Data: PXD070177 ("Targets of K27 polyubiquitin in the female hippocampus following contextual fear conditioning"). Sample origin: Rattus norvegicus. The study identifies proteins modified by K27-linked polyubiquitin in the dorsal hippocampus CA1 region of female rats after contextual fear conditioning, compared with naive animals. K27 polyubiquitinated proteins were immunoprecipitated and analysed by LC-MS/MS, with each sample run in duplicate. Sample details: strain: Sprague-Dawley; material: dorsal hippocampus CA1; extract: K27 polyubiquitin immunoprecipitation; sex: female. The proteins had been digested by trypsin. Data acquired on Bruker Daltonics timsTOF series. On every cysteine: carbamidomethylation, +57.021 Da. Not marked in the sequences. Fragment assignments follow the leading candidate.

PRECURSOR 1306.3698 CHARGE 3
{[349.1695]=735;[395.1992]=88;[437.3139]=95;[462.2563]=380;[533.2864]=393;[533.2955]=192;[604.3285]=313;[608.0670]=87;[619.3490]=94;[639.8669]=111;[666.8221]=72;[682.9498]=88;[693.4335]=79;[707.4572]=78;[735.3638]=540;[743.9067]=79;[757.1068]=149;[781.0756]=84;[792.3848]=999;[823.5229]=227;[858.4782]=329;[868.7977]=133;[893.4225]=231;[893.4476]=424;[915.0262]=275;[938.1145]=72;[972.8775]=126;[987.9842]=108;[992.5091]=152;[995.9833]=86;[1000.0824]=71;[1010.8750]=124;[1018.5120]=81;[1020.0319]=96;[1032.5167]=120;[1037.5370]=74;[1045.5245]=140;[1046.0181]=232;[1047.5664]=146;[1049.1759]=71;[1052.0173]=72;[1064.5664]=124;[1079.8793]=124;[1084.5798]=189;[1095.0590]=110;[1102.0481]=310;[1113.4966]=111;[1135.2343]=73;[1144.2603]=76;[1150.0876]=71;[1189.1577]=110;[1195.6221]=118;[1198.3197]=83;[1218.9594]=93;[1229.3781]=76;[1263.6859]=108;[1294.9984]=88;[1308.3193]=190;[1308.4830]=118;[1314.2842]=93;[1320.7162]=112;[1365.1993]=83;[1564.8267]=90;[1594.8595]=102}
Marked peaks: {"y3": 349.1695, "internal-LPLI": 437.3139, "y4": 462.2563, "y5": 533.2955, "y6": 604.3285, "y7": 735.3638, "y8": 792.3848, "y17^2": 858.4782, "y9": 893.4476, "y18^2": 915.0262, "y10": 992.5091, "b19^2": 1150.0876}
Peptide call: YFSFPGELLM[Oxidation]RMLQM[Oxidation]LVLPLIISSLVTGMAALDSK (35%); YFSFPGELLMRM[Oxidation]LQM[Oxidation]LVLPLIISSLVTGMAALDSK (25%); YFSFPGELLM[Oxidation]RM[Oxidation]LQMLVLPLIISSLVTGMAALDSK (20%); other (20%)
These differ only in where the modification sits.
From protein: Excitatory amino acid transporter 1 (Slc1a3, P24942) | Location: 80-114